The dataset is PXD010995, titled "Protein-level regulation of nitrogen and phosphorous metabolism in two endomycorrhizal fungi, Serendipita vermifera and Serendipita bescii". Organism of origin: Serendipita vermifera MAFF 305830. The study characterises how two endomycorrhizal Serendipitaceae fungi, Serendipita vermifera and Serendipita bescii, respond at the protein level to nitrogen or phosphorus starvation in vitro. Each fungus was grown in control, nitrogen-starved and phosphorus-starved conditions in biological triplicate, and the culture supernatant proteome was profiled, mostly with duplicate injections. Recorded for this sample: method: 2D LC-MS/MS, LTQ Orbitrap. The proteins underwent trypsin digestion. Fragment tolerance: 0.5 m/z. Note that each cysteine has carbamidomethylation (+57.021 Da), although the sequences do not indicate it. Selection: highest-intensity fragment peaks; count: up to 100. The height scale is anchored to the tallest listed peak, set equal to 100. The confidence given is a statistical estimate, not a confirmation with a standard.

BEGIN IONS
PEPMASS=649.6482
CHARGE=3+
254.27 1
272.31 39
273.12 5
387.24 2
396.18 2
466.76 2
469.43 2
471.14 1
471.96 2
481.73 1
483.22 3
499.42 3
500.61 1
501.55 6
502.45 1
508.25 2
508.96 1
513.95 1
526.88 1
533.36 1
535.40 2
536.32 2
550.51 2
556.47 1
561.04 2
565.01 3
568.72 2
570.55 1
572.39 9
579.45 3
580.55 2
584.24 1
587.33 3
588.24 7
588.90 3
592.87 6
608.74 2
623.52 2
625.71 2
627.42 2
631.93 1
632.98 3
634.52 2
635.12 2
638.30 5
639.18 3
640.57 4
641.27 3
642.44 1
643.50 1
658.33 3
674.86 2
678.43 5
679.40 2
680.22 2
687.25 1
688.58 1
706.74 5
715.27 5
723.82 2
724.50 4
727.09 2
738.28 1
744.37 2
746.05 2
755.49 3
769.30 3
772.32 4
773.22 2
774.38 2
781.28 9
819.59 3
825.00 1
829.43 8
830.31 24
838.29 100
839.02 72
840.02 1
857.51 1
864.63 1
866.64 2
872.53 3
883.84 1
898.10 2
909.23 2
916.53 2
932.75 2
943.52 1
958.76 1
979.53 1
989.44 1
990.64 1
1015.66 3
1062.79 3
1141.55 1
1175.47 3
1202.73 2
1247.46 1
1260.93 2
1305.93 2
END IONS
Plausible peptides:
1. YKDEPSVIGWEAANDPR, 0.99
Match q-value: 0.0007
Observed mass: 1945.923 Da
Assigned peaks: 272.31: y2, 536.32: b4, 565.01: y10^2, 572.39: y5, 706.74: y13^2, 755.49: y7-17, 781.28: b14^2, 829.43: b15-18^2, 830.31: b15-17^2, 838.29: b15^2, 932.75: b8, 1015.66: y9